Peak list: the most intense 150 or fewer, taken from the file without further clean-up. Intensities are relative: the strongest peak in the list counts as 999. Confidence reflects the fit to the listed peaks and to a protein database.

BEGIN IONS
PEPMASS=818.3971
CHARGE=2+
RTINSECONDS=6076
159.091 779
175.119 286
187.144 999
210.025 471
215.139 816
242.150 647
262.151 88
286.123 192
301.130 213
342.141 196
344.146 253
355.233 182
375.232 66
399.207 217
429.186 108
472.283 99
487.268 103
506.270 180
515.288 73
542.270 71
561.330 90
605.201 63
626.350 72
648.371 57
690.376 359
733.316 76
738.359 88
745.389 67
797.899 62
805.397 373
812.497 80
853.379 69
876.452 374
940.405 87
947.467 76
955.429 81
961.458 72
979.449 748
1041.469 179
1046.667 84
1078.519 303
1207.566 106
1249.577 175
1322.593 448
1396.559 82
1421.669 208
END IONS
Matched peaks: 175.12 (y1), 187.14 (a2), 215.14 (b2), 262.15 (y2), 344.15 (internal VDE), 375.23 (y3), 561.33 (y5), 690.38 (y6), 805.40 (y7), 876.45 (y8), 961.46 (y9-H2O), 979.45 (y9), 1078.52 (y10), 1207.57 (y11), 1322.59 (y12), 1421.67 (y13)
Leading candidate: TLVDEVCADESVLSR [high, 99%]
PTMs: none
Elemental formula: C67H114N18O27S
Mass error: -1.5 ppm
Order taken from the database: T1-L2, S11-V12

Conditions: The sample is from Salmo salar. The sample: material: blood plasma. Proteins were proteolysed with trypsin. The spectra were recorded on Q Exactive.